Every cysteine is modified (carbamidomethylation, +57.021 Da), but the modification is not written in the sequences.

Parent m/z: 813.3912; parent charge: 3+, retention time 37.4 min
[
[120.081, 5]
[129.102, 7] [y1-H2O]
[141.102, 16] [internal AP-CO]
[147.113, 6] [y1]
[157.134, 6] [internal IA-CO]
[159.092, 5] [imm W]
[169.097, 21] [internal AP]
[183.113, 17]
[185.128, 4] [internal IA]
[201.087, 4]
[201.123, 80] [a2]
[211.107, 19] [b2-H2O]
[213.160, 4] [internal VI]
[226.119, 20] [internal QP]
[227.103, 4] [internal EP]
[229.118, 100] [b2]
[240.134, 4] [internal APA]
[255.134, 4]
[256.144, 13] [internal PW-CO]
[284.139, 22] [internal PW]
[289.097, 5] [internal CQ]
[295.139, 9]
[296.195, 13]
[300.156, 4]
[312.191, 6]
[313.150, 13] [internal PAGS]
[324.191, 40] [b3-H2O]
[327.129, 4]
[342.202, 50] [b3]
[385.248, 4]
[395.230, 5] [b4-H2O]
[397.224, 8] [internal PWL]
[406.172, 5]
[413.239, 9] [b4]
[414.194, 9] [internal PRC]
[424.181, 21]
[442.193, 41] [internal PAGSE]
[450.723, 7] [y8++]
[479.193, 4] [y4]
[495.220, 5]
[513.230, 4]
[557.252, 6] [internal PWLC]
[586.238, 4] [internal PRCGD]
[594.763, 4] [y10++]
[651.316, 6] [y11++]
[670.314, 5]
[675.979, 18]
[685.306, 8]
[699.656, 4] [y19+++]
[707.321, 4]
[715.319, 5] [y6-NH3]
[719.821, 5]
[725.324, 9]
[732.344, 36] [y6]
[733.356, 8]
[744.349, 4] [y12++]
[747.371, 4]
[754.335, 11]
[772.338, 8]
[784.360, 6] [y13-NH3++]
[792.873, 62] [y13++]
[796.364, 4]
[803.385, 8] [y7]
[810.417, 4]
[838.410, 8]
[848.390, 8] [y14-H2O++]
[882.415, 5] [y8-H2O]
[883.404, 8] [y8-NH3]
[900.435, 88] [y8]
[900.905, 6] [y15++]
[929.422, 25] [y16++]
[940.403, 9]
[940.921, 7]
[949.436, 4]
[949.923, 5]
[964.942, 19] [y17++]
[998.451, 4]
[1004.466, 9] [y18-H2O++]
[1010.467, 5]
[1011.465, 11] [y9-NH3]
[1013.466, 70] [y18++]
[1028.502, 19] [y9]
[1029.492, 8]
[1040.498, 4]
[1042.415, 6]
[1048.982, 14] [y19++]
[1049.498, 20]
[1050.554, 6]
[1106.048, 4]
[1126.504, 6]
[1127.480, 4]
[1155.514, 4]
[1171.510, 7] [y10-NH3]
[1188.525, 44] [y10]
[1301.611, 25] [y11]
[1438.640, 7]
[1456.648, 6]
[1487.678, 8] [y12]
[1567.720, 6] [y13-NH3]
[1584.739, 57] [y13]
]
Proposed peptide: EVIAPAGSEPWLCQPAPRCGDK
Confidence in the match: 99%
Mods: only the fixed ones; Formula: C105H164N30O33S2; Theoretical neutral mass: 2437.1519 Da; Mass error: -0.0 ppm; Explained intensity: 78%; Precursor neutral mass: 2437.152 Da

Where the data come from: Sample details: run type: standard. The fragmentation method was HCD. These are synthetic peptides, not a digest.